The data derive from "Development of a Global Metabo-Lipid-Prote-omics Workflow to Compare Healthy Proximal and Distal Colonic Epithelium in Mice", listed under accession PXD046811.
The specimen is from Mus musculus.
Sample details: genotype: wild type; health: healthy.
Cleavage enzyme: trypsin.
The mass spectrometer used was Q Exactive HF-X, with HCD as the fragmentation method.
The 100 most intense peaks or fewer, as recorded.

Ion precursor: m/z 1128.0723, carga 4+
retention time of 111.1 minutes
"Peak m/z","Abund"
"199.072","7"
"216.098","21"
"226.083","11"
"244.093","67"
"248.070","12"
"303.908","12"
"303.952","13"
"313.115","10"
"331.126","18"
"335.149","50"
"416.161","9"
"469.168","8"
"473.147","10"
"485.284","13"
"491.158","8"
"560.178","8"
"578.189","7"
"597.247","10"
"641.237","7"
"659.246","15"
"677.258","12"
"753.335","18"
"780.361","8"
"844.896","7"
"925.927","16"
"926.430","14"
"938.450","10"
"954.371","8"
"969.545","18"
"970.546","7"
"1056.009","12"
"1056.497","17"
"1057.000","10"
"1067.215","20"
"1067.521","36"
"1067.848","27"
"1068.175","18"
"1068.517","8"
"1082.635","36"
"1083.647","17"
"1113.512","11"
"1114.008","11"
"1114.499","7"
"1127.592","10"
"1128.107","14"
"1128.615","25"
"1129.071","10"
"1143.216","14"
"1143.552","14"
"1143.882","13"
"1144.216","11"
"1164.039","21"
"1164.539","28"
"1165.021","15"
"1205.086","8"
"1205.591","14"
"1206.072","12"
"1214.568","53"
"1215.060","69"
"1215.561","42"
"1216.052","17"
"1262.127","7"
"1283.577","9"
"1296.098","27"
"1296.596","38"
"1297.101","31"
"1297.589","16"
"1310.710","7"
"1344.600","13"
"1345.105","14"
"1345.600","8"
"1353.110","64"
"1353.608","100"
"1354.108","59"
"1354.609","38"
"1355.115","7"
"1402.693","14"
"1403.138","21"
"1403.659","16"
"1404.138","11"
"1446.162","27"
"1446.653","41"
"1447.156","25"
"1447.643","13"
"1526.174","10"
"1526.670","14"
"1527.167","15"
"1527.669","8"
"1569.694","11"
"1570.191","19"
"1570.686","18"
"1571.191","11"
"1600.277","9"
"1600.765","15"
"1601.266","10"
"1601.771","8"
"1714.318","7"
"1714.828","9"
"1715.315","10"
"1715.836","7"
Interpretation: RVISTGVQAGIPMPC[Carbamidomethyl]FTTALSFYDGYRHEMLPANLIQAQR, strong, 90%
Molecular formula: C200H314N56O57S3
Calculated mass: 4508.2556 Da
Mass error: +1.0 ppm
Bonds covered: 4 of 39
Taxon: Mus musculus
Measured neutral mass: 4508.260 Da
Order not shown by the fragments: R1-G10, P12-M13, P14-L20, S21-R40
Peak identities: b11 1082.635, b10 969.545, b11 isotope 1083.647, y27 2+ isotope 1600.765, y29 3+ 1143.216, y20 2+ isotope 1205.591, y29 3+ isotope 1143.552, b10 2+ 485.284, y29 3+ 2nd isotope 1143.882, y29 3+ 3rd isotope 1144.216, y27 2+ 2nd isotope 1601.266, y29 2+ isotope 1714.828, y27 2+ 1600.277, y27 2+ 3rd isotope 1601.771, y20 2+ 1205.086, b10 isotope 970.546, b13 1310.710, y29 2+ 1714.318
Another precursor seems to contribute: NESC[Carbamidomethyl]SVNYTTDFIYQLYSEEGKGVFDC[Carbamidomethyl]R (3+), giving b2 244.093, b3 331.126, y2 335.149, b4 491.158, b5 578.189, y4 597.247, b6 677.258, y6 753.335, y8 938.450